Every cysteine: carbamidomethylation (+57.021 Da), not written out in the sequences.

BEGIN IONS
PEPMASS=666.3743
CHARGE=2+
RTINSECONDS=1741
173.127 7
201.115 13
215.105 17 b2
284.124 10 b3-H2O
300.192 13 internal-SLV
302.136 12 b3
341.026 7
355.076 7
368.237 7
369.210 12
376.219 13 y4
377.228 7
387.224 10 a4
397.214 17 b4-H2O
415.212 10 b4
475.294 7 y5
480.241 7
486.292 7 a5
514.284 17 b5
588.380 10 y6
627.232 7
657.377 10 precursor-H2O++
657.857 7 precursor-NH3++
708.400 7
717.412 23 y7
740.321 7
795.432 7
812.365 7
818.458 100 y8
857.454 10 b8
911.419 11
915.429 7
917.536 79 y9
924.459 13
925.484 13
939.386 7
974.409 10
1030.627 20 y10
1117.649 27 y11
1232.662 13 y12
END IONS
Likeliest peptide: VDSLVTELVTGAK, 99%
PTMs: none | Elemental formula: C58H102N14O21 | Precursor error: -0.3 ppm | Matched intensity: 73% | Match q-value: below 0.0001 | Measured neutral mass: 1330.734 Da | Residues whose order the peaks leave open: T10-K13

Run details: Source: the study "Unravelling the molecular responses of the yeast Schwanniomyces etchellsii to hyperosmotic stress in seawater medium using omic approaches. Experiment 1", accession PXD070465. Conditions of this sample: organism: Schwanniomyces etchellsii; strain: CECT 11406; material: yeast cells. Digestion protease: trypsin. MS/MS acquired on TripleTOF 6600+.